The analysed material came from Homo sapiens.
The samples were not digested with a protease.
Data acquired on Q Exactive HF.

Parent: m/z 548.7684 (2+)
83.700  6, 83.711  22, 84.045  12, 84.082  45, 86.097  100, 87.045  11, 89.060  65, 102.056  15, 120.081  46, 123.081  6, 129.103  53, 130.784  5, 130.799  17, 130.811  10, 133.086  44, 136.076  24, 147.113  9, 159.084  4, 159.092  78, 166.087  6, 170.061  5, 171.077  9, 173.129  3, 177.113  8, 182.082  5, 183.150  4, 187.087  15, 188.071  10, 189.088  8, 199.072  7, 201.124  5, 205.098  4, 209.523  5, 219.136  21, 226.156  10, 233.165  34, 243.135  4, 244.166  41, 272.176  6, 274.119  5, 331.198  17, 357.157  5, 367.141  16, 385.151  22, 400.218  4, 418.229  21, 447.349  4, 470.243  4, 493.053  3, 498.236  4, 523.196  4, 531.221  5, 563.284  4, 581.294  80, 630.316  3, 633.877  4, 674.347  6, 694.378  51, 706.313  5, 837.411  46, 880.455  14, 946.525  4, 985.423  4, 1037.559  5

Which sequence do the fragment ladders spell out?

Precursor record: m/z 548.7684 | charge 2+ | neutral mass 1095.522 Da.

The y series is read from the C-terminus and starts from water plus a proton (19.018):
y1 147.113: +128.095 = K
y2 244.166: +97.053 = P
y3 331.198: +87.032 = S
y4 418.229: +87.031 = S
y5 581.294: +163.065 = Y
y6 694.378: +113.084 = L/I
y7 880.455: +186.077 = W
From the final y ion to the full peptide (MH+): 216.07 = a gap that could be C + L/I, or D + T, or E + S

So far the sequence reads <216.07>WLYSSPK, with masses in place of the unread parts. Mass does not tell L from I, so L stands for either.

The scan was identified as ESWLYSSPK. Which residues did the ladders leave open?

ES accounts for the 216.07 gap (calc. 216.075).
Total: 1095.524 Da calculated, 1095.522 Da from the precursor.

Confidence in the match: 99%
Marked peaks: y1 (147.113) | y2 (244.166) | y3 (331.198) | y4 (418.229) | y5 (581.294) | y6 (694.378) | y7 (880.455) | y1-H2O (129.103) | y2-H2O (226.156) | y4-H2O (400.218) | y5-H2O (563.284) | b2-H2O (199.072) | b3-H2O (385.151) | b4-H2O (498.236) | a1 (102.056) | a2 (189.088) | internal SW (274.119) | Imm-E-H2O (84.045) | Imm-K-NH3 (84.082) | Imm-L/I (86.097) | Imm-Y (136.076) | Imm-W (159.092)